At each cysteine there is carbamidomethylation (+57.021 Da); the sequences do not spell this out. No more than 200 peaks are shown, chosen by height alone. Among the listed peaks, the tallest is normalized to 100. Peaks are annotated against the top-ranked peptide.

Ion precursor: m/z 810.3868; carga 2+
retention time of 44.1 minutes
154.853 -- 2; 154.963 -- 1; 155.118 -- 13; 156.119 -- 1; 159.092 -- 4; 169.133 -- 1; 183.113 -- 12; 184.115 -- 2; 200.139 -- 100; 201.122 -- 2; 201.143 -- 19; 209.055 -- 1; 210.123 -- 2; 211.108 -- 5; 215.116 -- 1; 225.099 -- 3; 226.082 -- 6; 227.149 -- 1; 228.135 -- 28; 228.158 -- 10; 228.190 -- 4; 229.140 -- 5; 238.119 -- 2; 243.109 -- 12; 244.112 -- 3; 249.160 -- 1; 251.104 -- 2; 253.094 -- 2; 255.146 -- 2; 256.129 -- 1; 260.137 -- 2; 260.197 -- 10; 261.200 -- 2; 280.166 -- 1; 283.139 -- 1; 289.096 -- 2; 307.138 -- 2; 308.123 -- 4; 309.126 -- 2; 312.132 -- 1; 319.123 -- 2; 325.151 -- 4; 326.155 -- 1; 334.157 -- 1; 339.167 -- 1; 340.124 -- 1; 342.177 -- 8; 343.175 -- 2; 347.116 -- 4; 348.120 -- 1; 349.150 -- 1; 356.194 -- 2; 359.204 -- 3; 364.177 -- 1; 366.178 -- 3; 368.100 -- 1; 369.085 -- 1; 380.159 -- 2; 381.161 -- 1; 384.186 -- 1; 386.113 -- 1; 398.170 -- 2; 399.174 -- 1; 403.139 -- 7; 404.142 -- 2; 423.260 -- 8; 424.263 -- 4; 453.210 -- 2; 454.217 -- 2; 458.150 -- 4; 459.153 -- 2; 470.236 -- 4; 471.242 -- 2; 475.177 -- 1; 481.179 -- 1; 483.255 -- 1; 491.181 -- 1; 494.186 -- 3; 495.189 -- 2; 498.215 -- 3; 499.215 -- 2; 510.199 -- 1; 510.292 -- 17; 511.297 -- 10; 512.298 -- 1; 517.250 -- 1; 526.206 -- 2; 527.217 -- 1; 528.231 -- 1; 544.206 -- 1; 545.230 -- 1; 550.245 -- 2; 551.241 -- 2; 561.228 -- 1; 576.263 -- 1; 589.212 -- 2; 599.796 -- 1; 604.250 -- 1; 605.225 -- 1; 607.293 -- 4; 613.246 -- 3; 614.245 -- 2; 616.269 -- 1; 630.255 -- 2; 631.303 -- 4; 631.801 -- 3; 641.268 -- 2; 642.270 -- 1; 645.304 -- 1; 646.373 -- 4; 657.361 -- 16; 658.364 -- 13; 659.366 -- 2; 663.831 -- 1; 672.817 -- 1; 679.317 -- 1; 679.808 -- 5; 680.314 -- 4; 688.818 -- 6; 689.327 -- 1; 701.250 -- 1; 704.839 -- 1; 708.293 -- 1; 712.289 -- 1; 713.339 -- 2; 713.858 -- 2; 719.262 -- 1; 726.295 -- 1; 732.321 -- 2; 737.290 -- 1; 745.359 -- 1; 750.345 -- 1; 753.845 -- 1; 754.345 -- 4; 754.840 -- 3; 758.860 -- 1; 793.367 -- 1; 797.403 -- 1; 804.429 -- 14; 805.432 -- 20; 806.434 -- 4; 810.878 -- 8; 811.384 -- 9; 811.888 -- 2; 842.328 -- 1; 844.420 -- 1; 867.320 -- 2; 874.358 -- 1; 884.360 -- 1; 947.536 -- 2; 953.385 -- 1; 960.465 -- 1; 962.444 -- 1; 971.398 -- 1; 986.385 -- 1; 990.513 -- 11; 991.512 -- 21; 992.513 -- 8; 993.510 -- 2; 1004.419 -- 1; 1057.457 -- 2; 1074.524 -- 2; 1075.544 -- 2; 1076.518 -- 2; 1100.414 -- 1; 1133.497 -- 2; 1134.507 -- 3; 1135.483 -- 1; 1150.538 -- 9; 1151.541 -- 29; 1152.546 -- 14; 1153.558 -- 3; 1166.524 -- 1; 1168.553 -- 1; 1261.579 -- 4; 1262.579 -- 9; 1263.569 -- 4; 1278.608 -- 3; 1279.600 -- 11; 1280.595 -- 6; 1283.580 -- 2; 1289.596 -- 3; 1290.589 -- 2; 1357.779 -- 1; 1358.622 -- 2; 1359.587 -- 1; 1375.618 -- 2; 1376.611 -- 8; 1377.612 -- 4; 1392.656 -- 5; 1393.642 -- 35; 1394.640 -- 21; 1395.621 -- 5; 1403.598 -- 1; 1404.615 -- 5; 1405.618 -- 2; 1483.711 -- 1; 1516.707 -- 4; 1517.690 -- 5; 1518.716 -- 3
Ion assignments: y2 (260.197), y3 (423.260), y4 (510.292), y5 (657.361), y6 (804.429), y7 (990.513), y8 (1150.538), y9 (1278.608), b2 (228.135), b3 (342.177), b4 (470.236), y9-NH3 (1261.579), y10-NH3 (1375.618), b2-H2O (210.123), b2-NH3 (211.108), b3-NH3 (325.151), b4-NH3 (453.210), b5-NH3 (613.246), a2 (200.139), int. NQ-CO (215.116), int. NQ (243.109), int. SY (251.104), int. QC (289.096), int. CW-CO (319.123), int. WF (334.157), int. CW (347.116), int. INQ (356.194), int. FSY-H2O (380.159), int. FSY (398.170), int. NQC (403.139), int. QCW (475.177), int. CWF (494.186), W immonium (159.092), a2 iso1 (201.143), b2 iso1 (229.140), int. NQ iso1 (244.112), y2 iso1 (261.200), b3-NH3 iso1 (326.155), int. CW iso1 (348.120), int. FSY-H2O iso1 (381.161), int. FSY iso1 (399.174), int. NQC iso1 (404.142), y3 iso1 (424.263), b4 iso1 (471.242), int. CWF iso1 (495.189), y4 iso1 (511.297), y4 iso2 (512.298), b5-NH3 iso1 (614.245), y5 iso1 (658.364), y5 iso2 (659.366)
Ranking:
1. NINQCWFFSYIK - 99%
Modifications: only the fixed ones | Formula: C77H106N18O19S | Calculated monoisotopic mass: 1618.7602 Da | Error: -0.7 ppm | Bonds covered: 9 of 11 | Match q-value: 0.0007 | Residues the ladder does not order: N1-I2, I11-K12

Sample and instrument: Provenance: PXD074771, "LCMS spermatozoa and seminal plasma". The sample was prepared from Equus caballus. Recorded for this sample: material: seminal plasma. Cleavage enzyme: trypsin. Instrument used: Q Exactive HF. Fragmentation used: HCD.